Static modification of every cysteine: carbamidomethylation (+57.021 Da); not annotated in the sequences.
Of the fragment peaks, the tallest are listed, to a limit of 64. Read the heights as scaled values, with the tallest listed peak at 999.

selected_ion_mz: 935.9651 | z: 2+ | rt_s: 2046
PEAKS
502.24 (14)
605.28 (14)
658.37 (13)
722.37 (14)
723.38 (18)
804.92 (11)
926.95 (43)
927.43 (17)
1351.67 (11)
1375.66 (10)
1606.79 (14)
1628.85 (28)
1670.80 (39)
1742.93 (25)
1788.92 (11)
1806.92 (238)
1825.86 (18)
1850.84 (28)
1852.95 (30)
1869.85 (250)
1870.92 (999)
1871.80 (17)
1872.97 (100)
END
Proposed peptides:
  TVM(+15.99)ATTDKGLDISLM(+15.99)DK (tentative, 60%)
Measured neutral mass: 1869.916 Da
Fragment ions:
y6 722.37
y12 1351.67
y15 1670.80
y6-CH4SO 658.37
y15-CH4SO 1606.79
b5-H2O 502.24
precursor-H2O²⁺ 926.95
precursor-NH3²⁺ 927.43
precursor 1870.92

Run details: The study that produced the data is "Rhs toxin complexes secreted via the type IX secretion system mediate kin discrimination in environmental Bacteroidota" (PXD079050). Species of origin: Chryseobacterium nematophagum. The sample: material: culture supernatant (secreted proteins); time: overnight culture; extract: TCA precipitation. Peptides were generated by digestion with trypsin. Acquisition instrument: timsTOF HT.